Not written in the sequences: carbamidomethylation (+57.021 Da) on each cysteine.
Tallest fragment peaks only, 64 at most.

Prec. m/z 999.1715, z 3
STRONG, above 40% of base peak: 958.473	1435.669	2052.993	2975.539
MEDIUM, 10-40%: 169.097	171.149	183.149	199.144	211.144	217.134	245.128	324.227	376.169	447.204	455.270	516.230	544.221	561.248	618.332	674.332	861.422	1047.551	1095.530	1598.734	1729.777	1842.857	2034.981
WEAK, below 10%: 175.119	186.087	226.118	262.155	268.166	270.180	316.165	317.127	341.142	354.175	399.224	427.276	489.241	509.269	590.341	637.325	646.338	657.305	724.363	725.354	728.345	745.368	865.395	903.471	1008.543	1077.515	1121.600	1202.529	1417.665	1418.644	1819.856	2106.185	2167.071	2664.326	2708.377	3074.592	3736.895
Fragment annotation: 509.269 = y4; 637.325 = y5; 724.363 = y6; 861.422 = y7; 958.473 = y8; 1095.530 = y9; 1435.669 = y12; 1598.734 = y13; 1729.777 = y14; 865.395 = y14^2; 1842.857 = y15; 2052.993 = y17; 199.144 = b2; 270.180 = b3; 354.175 = y6-17^2; 1077.515 = y9-18; 1417.665 = y12-18; 1418.644 = y12-17; 2034.981 = y17-18; 171.149 = a2; 169.097 = int AP; 183.149 = int IP-28; 186.087 = int AN; 211.144 = int IP; 217.134 = int PF-28; 226.118 = int PQ; 245.128 = int PF; 268.166 = int VAP; 316.165 = int APF; 317.127 = int MAN; 324.227 = int IPL; 376.169 = int PFM; 447.204 = int APFM; 455.270 = int PLLM; 561.248 = int PFMAN; 618.332 = int PLLMY; 674.332 = int PFMANI
Shortlist:
  VVAPFMANIPLLMYPQDHPHSQFQSK (confidence 99%)
Modified residues: none; Elemental formula: C138H207N35O36S2; Calculated monoisotopic mass: 2994.4884 Da; Precursor mass error: +1.4 ppm; Order taken from the database: P4-I9, P10-L11, P15-D17, F23-K26

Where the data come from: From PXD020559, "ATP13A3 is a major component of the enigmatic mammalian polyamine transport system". organism=Cricetulus griseus. The sample: strain: CHO cells; material: cells; extract: membrane fraction. The sample was digested using trypsin. Run on Q Exactive HF. These are deconvoluted peaks, so an ion of higher charge, the precursor included, can appear at its 1+ m/z.